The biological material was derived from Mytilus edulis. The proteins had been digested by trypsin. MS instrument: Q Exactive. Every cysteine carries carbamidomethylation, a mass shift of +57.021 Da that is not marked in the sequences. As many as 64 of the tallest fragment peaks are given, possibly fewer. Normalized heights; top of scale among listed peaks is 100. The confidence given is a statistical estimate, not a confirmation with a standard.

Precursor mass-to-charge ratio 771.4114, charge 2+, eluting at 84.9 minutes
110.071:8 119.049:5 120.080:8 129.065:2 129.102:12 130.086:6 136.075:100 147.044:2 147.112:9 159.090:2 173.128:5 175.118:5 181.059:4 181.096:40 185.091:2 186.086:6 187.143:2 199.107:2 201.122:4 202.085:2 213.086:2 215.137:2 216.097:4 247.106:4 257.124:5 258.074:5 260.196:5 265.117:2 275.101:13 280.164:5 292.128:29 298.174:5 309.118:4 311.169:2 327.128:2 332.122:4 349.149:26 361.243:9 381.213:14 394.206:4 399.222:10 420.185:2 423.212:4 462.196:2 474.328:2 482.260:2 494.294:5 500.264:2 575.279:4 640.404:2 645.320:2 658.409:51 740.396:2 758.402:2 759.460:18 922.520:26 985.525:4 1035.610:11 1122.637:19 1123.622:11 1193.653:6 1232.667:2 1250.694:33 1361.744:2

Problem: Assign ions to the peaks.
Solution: 147.112 y(1), 260.196 y(2), 361.243 y(3), 474.328 y(4), 658.409 y(6), 759.460 y(7), 922.520 y(8), 1035.610 y(9), 1122.637 y(10), 1250.694 y(12), 292.128 b(2), 349.149 b(3), 420.185 b(4), 129.102 y(1)-H2O, 130.086 y(1)-NH3, 640.404 y(6)-H2O, 275.101 b(2)-NH3, 332.122 b(3)-NH3, 129.065 GA internal, 173.128 SI-CO internal, 181.096 TP-H2O internal, 185.091 PS internal, 186.086 QG internal, 187.143 LT-CO internal, 199.107 TP internal, 201.122 SI internal, 215.137 LT internal, 216.097 GAS internal, 247.106 YT-H2O internal, 257.124 QGA internal, 265.117 YT internal, 280.164 PSL-H2O internal, 298.174 PSL internal, 399.222 TPSL internal, 136.075 imm Y

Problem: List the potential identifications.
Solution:
#1 YQGASIYTPSLTIK (very strong)